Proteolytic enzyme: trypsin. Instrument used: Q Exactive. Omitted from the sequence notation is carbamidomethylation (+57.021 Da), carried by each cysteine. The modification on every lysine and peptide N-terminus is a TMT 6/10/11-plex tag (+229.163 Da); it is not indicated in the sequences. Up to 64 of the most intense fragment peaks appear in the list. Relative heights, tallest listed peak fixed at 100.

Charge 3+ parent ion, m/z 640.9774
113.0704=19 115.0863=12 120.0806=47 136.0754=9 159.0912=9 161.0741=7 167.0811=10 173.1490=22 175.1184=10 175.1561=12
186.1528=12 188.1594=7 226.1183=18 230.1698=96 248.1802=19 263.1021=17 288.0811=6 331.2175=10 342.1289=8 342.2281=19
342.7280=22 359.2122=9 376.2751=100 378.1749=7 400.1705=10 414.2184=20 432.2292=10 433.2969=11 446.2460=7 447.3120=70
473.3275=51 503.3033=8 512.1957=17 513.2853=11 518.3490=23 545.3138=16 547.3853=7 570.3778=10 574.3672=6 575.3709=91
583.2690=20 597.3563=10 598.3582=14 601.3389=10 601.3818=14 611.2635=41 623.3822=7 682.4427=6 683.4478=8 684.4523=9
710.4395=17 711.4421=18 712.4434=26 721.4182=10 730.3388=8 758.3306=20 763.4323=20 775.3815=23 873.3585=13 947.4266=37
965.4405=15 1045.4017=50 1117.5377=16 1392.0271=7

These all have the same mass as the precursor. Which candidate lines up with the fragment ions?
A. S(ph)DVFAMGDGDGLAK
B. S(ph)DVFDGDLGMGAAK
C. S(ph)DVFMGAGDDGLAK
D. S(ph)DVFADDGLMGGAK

Final answer: B, S(ph)DVFDGDLGMGAAK.

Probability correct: 99%
Peak labels:
376.2751	y1 +K
447.3120	y2 +A
518.3490	y3 +A
575.3709	y4 +G
763.4323	y6 +GM
512.1957	b2 +S(ph)D
611.2635	b3 +V
758.3306	b4 +F
873.3585	b5 +D
1045.4017	b7 +GD
414.2184	b2-H3PO4
513.2853	b3-H3PO4
775.3815	b5-H3PO4
947.4266	b7-H3PO4
1117.5377	b9-H3PO4
583.2690	a3
730.3388	a4
263.1021	internal-FD
288.0811	internal-DGD
120.0806	immonium F
230.1698	cleaved tag